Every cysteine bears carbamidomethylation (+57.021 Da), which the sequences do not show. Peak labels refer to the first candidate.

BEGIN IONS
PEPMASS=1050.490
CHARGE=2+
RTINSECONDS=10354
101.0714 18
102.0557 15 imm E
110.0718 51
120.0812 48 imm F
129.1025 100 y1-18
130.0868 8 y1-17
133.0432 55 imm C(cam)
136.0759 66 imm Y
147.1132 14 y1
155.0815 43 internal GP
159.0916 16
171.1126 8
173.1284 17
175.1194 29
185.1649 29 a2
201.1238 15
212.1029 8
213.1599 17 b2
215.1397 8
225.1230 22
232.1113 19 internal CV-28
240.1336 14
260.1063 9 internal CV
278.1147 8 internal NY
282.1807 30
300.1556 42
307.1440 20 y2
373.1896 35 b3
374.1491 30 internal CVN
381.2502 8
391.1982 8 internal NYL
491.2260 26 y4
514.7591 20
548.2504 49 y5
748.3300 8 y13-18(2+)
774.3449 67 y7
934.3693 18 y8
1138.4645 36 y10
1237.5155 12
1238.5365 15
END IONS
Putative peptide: VICVNYLVGFCPEGPSCK with an M+1 precursor
Est. probability: 65%
Alternatives: VICVN[Deamidated]YLVGFCPEGPSCK, 25%
A deamidated peptide is hard to tell from a heavier isotope of the unmodified one.
Source protein: Cleavage and polyadenylation specificity factor subunit 4 (CPSF4, O95639) | Position in protein: 146-163 | Taxon: Homo sapiens

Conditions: The sample was sourced from Homo sapiens. Sample conditions: material: peripheral blood mononuclear cells; treatment: inflammatory stimulation plus dexamethasone; extract: nuclear proteins; method: Q Exactive LC-MS/MS. Enzyme used for proteolysis: trypsin. The experiment used HCD for fragmentation.